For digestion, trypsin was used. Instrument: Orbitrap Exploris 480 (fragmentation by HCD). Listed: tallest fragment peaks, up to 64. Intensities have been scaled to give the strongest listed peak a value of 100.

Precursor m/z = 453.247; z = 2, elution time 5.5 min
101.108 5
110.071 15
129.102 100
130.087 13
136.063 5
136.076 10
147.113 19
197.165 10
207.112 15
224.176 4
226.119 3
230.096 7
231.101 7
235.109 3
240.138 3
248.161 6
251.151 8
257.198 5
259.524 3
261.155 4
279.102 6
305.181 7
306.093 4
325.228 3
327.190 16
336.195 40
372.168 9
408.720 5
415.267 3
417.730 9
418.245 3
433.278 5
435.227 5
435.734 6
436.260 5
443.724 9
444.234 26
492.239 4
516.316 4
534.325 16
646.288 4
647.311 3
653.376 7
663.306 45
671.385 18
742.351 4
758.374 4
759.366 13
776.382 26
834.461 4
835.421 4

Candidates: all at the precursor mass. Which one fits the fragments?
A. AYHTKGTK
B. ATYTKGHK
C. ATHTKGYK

Option A. Matches (b and y ions) = 11 for A, 4 for B and 4 for C.

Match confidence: near certain
Peak labels:
y1 147.113
y2 248.161
y3 305.181
y4 433.278
y5 534.325
y6 671.385
y6(2+) 336.195
y7 834.461
y7(2+) 417.730
b2 235.109
b3 372.168
y1-H2O 129.102
y1-NH3 130.087
y4-H2O 415.267
y5-H2O 516.316
y6-H2O 653.376
y6-H2O(2+) 327.190
y7-H2O(2+) 408.720
b7-NH3 742.351
a2 207.112
parent-H2O(2+) 444.234
imm(K) 101.108
imm(H) 110.071
imm(Y) 136.076